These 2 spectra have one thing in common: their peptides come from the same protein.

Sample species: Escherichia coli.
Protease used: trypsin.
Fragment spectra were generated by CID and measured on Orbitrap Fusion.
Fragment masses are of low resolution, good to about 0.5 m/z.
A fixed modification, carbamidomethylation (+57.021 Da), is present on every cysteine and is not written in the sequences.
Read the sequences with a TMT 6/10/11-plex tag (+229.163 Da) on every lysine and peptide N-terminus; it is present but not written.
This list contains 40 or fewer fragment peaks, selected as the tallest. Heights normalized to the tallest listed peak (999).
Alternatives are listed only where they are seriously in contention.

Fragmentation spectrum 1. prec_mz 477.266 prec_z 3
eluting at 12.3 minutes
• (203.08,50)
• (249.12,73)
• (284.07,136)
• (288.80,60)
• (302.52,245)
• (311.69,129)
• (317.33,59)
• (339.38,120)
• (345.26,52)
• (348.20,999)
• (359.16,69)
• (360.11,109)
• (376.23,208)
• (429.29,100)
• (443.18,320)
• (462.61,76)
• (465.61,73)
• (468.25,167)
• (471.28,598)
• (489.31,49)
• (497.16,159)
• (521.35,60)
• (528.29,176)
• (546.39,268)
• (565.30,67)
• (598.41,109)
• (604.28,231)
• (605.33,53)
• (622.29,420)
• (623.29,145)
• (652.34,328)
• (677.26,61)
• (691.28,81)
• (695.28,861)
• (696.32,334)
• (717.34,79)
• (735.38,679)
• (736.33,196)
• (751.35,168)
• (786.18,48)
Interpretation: QYTIPTHQGR - 0.99
Peak assignments: 249.12: y4²⁺; 311.69: b3²⁺; 348.20: y6²⁺; 360.11: y3; 471.28: precursor-H2O³⁺; 497.16: y4; 521.35: b2; 604.28: b3-H2O; 622.29: b3; 623.29: b3 13C; 677.26: y6-H2O; 695.28: y6; 696.32: y6 13C; 717.34: b4-H2O; 735.38: b4; 736.33: b4 13C

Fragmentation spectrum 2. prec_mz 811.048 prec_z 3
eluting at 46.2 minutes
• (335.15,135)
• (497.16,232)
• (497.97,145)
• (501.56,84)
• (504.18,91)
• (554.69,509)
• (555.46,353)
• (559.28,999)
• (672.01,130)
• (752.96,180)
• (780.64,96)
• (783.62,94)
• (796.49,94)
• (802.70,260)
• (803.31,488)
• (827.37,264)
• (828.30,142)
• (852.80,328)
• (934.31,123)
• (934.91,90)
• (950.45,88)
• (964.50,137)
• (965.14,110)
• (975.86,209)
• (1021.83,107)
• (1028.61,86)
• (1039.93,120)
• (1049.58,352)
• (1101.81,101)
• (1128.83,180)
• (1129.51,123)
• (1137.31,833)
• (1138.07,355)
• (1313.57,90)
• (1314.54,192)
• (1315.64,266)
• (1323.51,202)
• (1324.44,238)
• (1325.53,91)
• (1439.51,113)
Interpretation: CMKDDSFFDVYTECR - 0.99
Peak assignments: 335.15: y2; 497.16: b4²⁺; 554.69: b5²⁺; 672.01: b7²⁺; 803.31: b9²⁺; 827.37: y6; 828.30: y6 13C; 852.80: b10²⁺; 934.31: b11²⁺; 1021.83: y14²⁺; 1039.93: b13-H2O²⁺; 1128.83: b14²⁺; 1323.51: y10

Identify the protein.
Tryptophanase (tnaA, Q8XB34).

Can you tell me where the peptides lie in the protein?
QYTIPTHQGR (94-103), CMKDDSFFDVYTECR (281-295).

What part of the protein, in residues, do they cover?
Coverage: 25 of 471 residues, 5%.